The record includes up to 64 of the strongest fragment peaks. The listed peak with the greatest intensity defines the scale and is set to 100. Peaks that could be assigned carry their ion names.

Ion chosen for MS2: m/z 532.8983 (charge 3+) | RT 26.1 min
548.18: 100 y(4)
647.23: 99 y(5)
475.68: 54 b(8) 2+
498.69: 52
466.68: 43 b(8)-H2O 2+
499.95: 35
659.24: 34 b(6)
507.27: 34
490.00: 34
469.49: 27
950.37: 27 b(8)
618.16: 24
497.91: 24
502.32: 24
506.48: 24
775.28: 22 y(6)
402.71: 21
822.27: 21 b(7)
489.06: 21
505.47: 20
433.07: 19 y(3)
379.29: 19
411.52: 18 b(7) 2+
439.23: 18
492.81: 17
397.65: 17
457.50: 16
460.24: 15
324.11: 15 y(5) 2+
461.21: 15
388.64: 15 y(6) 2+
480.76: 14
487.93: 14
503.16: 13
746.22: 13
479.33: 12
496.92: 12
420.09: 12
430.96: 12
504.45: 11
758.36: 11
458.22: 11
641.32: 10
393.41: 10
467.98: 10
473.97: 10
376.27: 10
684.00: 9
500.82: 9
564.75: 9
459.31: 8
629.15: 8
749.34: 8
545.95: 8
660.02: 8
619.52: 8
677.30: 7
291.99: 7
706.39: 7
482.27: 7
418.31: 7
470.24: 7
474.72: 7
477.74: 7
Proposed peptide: NRDEGSYQVDET(fo)R, weak, 40%

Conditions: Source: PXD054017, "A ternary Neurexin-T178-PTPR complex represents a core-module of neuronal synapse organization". Species listed for the study: Mus musculus and Rattus norvegicus. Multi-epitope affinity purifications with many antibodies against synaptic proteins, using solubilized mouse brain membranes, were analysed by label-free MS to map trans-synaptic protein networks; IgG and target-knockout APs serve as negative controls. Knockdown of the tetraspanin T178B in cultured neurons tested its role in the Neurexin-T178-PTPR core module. The sample: material: brain membrane fraction; treatment: affinity purification with anti-NRX1-3; method: Orbitrap Elite, CID top10. Protein cleavage by trypsin. Fragmentation = CID. The fragment scans are low resolution (about ±0.5 m/z).